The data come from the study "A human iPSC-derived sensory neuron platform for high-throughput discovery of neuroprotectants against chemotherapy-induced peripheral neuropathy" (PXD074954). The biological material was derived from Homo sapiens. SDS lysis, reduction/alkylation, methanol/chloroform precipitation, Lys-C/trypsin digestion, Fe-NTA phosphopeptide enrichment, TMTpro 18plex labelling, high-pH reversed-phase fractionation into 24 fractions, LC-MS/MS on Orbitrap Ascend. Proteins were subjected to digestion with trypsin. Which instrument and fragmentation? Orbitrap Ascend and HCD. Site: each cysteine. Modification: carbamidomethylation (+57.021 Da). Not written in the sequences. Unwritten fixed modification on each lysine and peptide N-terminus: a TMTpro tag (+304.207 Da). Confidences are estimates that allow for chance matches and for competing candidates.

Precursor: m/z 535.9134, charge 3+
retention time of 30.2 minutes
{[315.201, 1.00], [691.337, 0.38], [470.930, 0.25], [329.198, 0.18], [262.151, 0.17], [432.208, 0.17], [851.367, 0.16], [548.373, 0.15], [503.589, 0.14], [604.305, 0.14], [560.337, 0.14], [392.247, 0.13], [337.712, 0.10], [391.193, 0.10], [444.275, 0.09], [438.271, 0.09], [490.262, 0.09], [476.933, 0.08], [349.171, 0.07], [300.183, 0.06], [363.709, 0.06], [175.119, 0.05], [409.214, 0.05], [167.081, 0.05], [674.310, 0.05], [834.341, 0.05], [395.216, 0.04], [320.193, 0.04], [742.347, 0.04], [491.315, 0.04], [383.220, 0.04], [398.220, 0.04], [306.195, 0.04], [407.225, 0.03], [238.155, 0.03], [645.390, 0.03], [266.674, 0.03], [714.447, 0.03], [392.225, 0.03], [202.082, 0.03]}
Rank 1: SVS(ph)PCSNVESR, 0.99
Chemical formula: C55[13C]7H106N17[15N]2O26PS | Mass error: -0.4 ppm | Intensity explained: 33% | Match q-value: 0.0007 | Residues whose order the peaks leave open: S3-P4
Explained peaks: y6 = 691.337; y2 = 262.151; y7 = 851.367; y5 = 604.305; b3-H3PO4 = 560.337; b1 = 392.247; y3 = 391.193; y4 = 490.262; y1 = 175.119; y6-NH3 = 674.310; y7-NH3 = 834.341; b2 = 491.315